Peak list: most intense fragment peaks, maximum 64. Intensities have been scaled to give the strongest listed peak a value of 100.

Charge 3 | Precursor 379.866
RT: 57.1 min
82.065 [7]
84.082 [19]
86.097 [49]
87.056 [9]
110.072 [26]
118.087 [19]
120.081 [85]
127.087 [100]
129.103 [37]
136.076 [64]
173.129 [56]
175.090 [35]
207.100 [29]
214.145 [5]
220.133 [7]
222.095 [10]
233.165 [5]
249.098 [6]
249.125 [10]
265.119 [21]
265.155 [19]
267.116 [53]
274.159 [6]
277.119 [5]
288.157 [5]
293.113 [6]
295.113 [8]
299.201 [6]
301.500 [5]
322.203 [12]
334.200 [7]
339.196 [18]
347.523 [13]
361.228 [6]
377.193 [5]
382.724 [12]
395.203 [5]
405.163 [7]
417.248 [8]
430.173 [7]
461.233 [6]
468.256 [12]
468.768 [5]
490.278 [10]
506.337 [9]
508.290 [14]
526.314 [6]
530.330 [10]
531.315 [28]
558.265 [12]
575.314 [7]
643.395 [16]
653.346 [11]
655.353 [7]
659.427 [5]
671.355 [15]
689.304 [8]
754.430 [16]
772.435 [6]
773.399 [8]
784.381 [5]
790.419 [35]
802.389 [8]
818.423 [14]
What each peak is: imm(K-NH3) = 84.082 | imm(L/I) = 86.097 | imm(H) = 110.072 | y(1) = 118.087 | imm(F) = 120.081 | imm(Y) = 136.076 | a(2) = 175.090 | y(2) = 265.155 | y(5)++ = 322.203 | int(EHK-H2O) = 377.193 | int(EHK) = 395.203 | int(YEH) = 430.173 | y(7)++ = 468.256 | y(4) = 506.337 | int(EHKI) = 508.290 | int(HKIF) = 526.314 | y(5) = 643.395 | y(6)-H2O = 754.430 | y(6) = 772.435
Suggested sequence: AMYEHKIFV 99%
Modifications: none
Chemical formula: C54H80N12O13S
Calculated mass: 1136.5689 Da
Bonds covered: 6 of 8
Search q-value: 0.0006
Protein match: Glucose-6-phosphate isomerase (GPI, P06744)
Position in protein: 492-500
Measured neutral mass: 1136.576 Da
Order not shown by the fragments: A1-M2, K6-I7

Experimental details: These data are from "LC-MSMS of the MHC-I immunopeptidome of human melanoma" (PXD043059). organism=Homo sapiens. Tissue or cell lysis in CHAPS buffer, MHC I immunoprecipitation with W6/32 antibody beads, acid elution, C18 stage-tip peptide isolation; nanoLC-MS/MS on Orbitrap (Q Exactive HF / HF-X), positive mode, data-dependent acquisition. Conditions of this sample: extract: MHC class I immunoprecipitated peptides. Sample preparation did not include digestion with a protease.